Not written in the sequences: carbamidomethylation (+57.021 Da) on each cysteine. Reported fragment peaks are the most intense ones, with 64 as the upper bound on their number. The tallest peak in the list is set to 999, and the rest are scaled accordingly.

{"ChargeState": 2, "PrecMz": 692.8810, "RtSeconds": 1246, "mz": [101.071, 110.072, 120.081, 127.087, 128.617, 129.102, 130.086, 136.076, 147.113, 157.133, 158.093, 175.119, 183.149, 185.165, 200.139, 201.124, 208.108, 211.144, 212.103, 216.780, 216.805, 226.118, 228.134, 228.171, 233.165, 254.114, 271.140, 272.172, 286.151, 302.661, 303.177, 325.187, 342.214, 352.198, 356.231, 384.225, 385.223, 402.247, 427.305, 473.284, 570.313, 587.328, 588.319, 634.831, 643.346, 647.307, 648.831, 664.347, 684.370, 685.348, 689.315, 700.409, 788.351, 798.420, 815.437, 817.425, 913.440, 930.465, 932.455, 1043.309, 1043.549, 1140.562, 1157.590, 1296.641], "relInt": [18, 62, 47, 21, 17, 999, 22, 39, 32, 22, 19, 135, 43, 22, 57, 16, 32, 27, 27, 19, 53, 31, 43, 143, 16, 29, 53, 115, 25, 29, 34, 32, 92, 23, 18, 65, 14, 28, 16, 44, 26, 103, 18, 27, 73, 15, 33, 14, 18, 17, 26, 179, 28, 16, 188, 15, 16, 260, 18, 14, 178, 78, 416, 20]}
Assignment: VKNLDDINAVQR, 0.99
Theoretical neutral mass: 1383.7470 Da | Precursor error: +0.3 ppm | Explained intensity: 52% | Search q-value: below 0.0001 | Protein: Spectrin alpha actinin (EmuJ_000151600, A0A087VZH0)
Fragment assignments:
- Imm-Q, 101.07
- y1-NH3, 158.09
- y1, 175.12
- internal-NL-CO, 200.14
- b2-NH3, 211.14
- internal-NL, 228.13
- b2, 228.17
- y2-NH3, 286.15
- y2, 303.18
- b3-NH3, 325.19
- b3, 342.21
- internal-KNL, 356.23
- y3-NH3, 385.22
- y3, 402.25
- y4, 473.28
- y5, 587.33
- y11-NH3 2+, 634.83
- y11 2+, 643.35
- precursor-NH3 2+, 684.37
- b6, 685.35
- y6, 700.41
- y7, 815.44
- y8-NH3, 913.44
- y8, 930.47
- y9, 1043.55
- y10-NH3, 1140.56
- y10, 1157.59

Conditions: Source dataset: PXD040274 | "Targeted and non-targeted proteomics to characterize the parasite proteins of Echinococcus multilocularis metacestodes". Organism of origin: Echinococcus multilocularis. Sample conditions: material: metacestode vesicle tissue; method: nanoLC C18, Q Exactive, data-dependent label-free. Protease used: trypsin. The technique used to fragment the peptides was HCD.